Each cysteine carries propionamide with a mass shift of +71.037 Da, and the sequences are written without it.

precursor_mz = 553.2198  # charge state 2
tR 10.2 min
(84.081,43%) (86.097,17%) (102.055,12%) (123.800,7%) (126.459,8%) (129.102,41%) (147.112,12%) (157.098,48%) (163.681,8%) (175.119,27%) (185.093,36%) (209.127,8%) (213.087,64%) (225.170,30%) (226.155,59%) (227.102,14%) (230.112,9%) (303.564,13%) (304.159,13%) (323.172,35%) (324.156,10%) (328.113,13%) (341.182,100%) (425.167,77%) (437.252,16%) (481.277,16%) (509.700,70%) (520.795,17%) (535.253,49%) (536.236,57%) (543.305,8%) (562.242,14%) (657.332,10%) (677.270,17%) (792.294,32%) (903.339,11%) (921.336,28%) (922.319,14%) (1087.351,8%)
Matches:
  SPEDDEEER (prob. 0.99)
PTMs: none
Error: +3.9 ppm
Cleavages seen: 7 of 8
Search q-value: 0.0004
Source protein: Mitochondrial inner membrane m-AAA protease component paraplegin (SPG7, A0AAA9SJL3)
Taxon: Bos taurus
Precursor neutral mass: 1104.425 Da
Order not fixed by the main ion series: none
Identified fragments: y_1 = 175.119, y_2 = 304.159, y_4 = 562.242, y_5 = 677.270, y_6 = 792.294, y_7 = 921.336, y_8(2+) = 509.700, b_2 = 185.093, a_2 = 157.098, immonium E = 102.055

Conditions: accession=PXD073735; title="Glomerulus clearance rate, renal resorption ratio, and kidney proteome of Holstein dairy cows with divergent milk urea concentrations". The sample was sourced from Bos taurus. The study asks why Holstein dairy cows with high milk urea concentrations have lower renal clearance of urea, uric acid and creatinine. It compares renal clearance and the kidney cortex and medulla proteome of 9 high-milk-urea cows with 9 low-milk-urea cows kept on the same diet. Conditions of this sample: strain: German Holstein; material: kidney cortex and medulla; medium: total mixed ration, 15% crude protein. enzyme=trypsin. Recorded on Q Exactive HF.